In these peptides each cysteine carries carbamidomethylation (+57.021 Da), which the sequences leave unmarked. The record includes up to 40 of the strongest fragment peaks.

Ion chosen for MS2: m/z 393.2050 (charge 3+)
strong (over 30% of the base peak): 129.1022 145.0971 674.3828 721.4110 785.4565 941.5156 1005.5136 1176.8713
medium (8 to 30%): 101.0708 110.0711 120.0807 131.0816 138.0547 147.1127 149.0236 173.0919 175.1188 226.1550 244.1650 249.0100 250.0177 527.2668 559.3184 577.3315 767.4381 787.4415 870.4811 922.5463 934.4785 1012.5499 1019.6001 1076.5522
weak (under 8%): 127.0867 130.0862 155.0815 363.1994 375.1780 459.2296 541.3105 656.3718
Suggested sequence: TAAM[Oxidation]NQEIKR
Match probability: 0.99
Molecular formula: C47H84N16O17S
Calculated mass: 1176.5921 Da
Neutral mass: 1176.593 Da
Residues whose order the peaks leave open: N5-K9
Annotation: y1 175.1188, y6 787.4415, y7 934.4785, y8 1005.5136, y9 1076.5522, b2 173.0919, y5-NH3 656.3718, y7-CH4SO 870.4811, y7-NH3²⁺ 459.2296, y8-CH4SO 941.5156, y9-CH4SO 1012.5499, b2-H2O 155.0815, a2 145.0971, imm(Q) 101.0708

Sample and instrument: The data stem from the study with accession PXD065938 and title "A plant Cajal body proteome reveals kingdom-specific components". Organism of origin: Nicotiana benthamiana. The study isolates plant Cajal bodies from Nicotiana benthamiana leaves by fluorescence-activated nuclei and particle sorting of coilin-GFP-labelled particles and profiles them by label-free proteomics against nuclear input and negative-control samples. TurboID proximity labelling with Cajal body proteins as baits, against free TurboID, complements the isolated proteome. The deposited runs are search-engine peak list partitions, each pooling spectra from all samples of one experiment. Experimental condition: material: leaf nuclear fractions and isolated Cajal bodies; extract: fluorescence-activated sorted nuclei and particles, crosslink reversed; method: label-free, Orbitrap Exploris 480, top20 HCD; pooled peak list. The digestion used trypsin. Where isotope peaks gave a fragment's charge, it was converted to its singly charged m/z.